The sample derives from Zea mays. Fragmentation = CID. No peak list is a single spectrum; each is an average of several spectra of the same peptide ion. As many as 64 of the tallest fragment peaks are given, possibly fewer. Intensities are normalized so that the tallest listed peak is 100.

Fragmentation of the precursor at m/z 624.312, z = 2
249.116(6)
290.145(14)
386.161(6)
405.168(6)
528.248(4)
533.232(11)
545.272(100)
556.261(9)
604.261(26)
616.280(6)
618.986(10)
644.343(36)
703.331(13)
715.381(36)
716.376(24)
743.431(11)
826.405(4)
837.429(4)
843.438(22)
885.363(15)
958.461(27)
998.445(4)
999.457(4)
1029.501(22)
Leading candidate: AFADQAVPSWR 99%
Elemental formula: C57H82N16O16
Calculated mass: 1246.6095 Da
Cleavages seen: 6 of 10
Residues whose order the peaks leave open: A1-F2, P8-R11
Assigned peaks:
m/z 545.27: y4
m/z 715.38: y6
m/z 644.34: y5
m/z 958.46: y8
m/z 604.26: b6
m/z 716.38: y6 isotope
m/z 843.44: y7
m/z 1029.50: y9
m/z 290.15: b3
m/z 703.33: b7
m/z 533.23: b5
m/z 386.16: ADQA internal
m/z 405.17: b4
m/z 528.25: y4-NH3
m/z 826.41: y7-NH3